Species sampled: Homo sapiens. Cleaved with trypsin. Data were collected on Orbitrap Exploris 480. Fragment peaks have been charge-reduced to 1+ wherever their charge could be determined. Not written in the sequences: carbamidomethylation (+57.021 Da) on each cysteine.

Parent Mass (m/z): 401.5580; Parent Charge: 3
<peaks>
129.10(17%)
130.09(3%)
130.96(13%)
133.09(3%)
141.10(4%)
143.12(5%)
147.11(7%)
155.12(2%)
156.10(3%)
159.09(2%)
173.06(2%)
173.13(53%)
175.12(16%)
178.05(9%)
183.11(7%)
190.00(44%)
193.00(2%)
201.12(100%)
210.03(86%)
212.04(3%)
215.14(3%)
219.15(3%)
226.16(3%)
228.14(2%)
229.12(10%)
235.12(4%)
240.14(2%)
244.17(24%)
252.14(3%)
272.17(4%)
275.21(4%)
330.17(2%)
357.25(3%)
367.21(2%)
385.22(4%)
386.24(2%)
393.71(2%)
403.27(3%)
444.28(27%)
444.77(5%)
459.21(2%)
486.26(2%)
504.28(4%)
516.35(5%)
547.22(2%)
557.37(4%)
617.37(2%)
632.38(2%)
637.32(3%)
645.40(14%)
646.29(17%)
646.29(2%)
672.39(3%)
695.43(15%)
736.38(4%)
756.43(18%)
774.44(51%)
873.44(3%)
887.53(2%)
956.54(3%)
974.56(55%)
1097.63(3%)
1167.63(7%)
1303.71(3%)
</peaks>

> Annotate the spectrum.
y1+ (147.11); y2+ (275.21); y3+ (403.27); y4+ (516.35); y5+ (645.40); y6+ (774.44); y7+ (887.53); y8+ (974.56); b2+ (229.12); y1-H2O+ (129.10); y1-NH3+ (130.09); y3-NH3+ (386.24); y6-H2O+ (756.43); y8-H2O+ (956.54); a2+ (201.12); internal-SLE (330.17); internal-SLEE (459.21)

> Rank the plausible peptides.
DLSLEEIQKK
Est. probability: 99%

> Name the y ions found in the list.
y1, y2, y3, y4, y5, y6, y7 and y8.

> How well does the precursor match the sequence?
Taking 401.5591 as the calculated m/z, the error equals -2.7 ppm.